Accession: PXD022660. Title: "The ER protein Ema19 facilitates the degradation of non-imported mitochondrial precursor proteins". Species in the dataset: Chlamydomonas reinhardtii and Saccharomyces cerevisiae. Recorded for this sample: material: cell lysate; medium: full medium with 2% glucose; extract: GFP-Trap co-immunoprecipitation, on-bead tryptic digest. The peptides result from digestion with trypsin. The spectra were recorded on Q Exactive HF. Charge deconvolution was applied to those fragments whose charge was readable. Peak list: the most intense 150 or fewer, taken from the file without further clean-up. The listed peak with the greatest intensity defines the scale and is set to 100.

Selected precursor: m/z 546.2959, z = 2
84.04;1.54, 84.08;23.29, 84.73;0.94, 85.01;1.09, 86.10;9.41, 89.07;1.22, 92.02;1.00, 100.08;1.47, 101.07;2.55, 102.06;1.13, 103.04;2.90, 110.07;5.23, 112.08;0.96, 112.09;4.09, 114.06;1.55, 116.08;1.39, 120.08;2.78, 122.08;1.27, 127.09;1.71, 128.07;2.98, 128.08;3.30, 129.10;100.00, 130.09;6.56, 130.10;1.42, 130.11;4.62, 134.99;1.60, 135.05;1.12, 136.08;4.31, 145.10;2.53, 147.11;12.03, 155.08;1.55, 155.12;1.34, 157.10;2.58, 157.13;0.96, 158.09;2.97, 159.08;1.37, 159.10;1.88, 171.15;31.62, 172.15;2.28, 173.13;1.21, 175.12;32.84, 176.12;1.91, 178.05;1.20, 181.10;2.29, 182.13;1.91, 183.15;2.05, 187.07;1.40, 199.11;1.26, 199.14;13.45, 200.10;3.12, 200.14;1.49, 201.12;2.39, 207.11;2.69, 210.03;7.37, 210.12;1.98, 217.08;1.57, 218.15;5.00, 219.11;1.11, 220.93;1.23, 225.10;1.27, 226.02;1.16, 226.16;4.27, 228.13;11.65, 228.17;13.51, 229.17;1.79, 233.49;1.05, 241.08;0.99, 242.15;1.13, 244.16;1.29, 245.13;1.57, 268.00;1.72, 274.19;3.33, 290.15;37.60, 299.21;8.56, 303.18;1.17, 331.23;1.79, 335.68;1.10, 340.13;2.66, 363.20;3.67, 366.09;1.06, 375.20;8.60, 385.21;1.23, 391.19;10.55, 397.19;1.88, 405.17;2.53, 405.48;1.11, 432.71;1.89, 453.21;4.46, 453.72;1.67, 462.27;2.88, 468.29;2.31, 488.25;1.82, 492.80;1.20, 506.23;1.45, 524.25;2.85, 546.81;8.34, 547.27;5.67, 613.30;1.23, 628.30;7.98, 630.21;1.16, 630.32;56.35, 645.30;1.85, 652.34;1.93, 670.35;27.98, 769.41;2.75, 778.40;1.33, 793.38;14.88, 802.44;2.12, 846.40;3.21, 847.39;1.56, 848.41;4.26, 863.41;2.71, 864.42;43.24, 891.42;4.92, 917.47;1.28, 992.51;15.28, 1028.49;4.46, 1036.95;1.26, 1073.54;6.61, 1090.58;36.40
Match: none found